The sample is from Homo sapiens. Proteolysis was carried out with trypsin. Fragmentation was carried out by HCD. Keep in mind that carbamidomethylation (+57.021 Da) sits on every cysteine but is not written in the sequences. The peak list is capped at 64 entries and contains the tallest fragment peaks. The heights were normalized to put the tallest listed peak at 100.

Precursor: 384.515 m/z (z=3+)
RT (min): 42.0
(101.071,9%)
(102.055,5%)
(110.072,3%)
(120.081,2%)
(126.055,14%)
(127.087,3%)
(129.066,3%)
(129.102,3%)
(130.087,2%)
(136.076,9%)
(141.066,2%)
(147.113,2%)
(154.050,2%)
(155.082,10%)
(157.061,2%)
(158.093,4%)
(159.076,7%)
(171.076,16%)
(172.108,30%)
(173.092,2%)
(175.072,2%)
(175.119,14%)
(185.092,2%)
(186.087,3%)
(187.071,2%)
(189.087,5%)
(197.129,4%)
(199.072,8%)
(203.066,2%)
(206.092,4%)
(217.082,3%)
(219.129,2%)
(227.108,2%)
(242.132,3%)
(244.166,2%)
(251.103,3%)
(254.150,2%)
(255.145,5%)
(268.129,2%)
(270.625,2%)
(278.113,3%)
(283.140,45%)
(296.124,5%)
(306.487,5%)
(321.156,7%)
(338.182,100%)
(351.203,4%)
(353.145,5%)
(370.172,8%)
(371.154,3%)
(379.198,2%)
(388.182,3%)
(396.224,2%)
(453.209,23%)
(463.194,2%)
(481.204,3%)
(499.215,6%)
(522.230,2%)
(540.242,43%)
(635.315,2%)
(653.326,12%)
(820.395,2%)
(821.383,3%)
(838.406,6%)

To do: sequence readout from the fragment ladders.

The precursor, m/z 384.515 with charge state 3+, has neutral mass 1150.523 Da.

From the C-terminus, the y series, with water plus one proton (19.018) as its origin:
y1 175.119: +156.101 = R
y2 338.182: +163.063 = Y
y3 453.209: +115.027 = D
y4 540.242: +87.033 = S
y5 653.326: +113.084 = L/I
y7 838.406: +185.080 = a gap consistent with A + N, or G + Q
MH+ minus the last y ion: 313.12 = a gap of unknown composition

b series, reading in from the N-terminus, initial value a proton (1.007):
b2 217.082: +216.075 = a gap consistent with D + T, or E + S
b4 371.154: +154.072 = a gap consistent with G + P
b5 499.215: +128.061 = Q

Across the two ladders, b 217.082 to the complement of y 838.406: 97.05 = P
Across the two ladders, b 371.154 to the complement of y 838.406: 57.02 = G

These singly charged ions give only part of the sequence: [gap 216.075]PGQLSDYR. Mass does not tell L from I, so L stands for either.

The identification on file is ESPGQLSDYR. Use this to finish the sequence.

216.075 Da is ES, whose residues add up to 216.075.
Peptide mass: 1150.525 Da (calculated).

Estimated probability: 99%
Fragment assignments: 338.18: y2; 283.14: int(PGQ); 540.24: y4; 453.21: y3; 175.12: y1; 653.33: y5; 155.08: int(PG); 101.07: immonium Q; 136.08: immonium Y; 370.17: int(SPGQ); 199.07: b2-H2O; 321.16: y2-NH3; 838.41: y7; 499.22: b5; 353.15: b4-H2O; 189.09: a2; 296.12: b3-H2O; 102.06: a1; 158.09: y1-NH3; 481.20: b5-H2O; 186.09: int(GQ); 821.38: y7-NH3; 217.08: b2; 371.15: b4; 127.09: int(PG-CO); 522.23: y4-H2O; 396.22: int(PGQL); 635.32: y5-H2O; 203.07: int(SD); 227.11: y3++; 270.63: y4++; 175.07: int(SD-CO); 820.40: y7-H2O; 185.09: int(SP)